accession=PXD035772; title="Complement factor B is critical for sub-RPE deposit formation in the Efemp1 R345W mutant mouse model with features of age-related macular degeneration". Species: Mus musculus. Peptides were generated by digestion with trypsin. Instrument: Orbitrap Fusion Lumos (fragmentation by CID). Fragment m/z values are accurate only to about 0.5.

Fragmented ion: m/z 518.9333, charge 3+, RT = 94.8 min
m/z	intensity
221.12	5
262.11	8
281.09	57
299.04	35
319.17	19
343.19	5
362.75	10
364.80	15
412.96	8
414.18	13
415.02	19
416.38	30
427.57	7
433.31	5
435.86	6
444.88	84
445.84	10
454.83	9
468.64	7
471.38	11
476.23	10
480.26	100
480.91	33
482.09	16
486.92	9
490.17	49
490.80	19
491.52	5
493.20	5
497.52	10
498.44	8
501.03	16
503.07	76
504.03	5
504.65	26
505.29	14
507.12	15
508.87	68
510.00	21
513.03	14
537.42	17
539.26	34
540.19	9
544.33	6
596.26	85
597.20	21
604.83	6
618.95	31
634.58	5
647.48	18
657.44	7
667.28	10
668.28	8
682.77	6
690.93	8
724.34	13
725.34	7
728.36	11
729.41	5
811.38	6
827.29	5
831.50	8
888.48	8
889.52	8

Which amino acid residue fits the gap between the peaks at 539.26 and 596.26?
Between the peaks lies a gap of 57.00, matching glycine (G), for which the residue mass is 57.02.

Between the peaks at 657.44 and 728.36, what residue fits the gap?
Gap of 70.92 observed, consistent with residue mass 71.04 for alanine (A).

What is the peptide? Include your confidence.
[TMT6plex]-ISLGGACGAGGYGSR
Estimated confidence: 0.99

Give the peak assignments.
262.11 -> y2+, 319.17 -> y3+, 343.19 -> b1+, 362.75 -> y8++, 414.18 -> y9++, 416.38 -> b7++, 435.86 -> b8-H2O++, 444.88 -> b8++, 471.38 -> b9-H2O++, 480.26 -> b9++, 507.12 -> y12++, 508.87 -> b10++, 513.03 -> prec-H2O+++, 537.42 -> b11++, 539.26 -> y5+, 540.19 -> y5+ M+1, 596.26 -> y6+, 597.20 -> y6+ M+1, 618.95 -> b12++, 647.48 -> b13++, 657.44 -> b5+, 667.28 -> y7+, 690.93 -> b14++, 724.34 -> y8+, 725.34 -> y8+ M+1, 728.36 -> b6+, 729.41 -> b6+ M+1, 827.29 -> y9+, 831.50 -> b7+, 888.48 -> b8+

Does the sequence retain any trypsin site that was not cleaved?
Zero missed sites.

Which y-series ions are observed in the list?
y2, y3, y5, y6, y7, y8, y9 and y12.

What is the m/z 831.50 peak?
m/z 831.50 represents b7+, namely the first 7 residues (ISLGGAC), charge 1+.

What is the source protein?
Keratin, type II cytoskeletal 5 (Krt5, Q922U2), residues 46 to 60.